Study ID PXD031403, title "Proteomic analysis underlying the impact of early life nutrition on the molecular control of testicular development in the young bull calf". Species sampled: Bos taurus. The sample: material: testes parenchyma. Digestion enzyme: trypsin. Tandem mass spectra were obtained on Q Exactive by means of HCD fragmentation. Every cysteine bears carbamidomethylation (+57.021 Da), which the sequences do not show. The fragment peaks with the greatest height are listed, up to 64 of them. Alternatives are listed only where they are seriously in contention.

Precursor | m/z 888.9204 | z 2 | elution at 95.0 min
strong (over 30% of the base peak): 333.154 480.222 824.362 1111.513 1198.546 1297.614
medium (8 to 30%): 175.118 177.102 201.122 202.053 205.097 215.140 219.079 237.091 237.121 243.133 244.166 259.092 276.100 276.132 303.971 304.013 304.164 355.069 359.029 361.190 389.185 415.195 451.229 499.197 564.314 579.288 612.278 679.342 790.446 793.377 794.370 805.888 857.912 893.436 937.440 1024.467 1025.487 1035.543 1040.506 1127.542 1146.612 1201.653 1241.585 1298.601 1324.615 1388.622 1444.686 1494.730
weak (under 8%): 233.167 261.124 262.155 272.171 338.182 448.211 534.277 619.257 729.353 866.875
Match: no peptide assigned
Observed mass: 1775.826 Da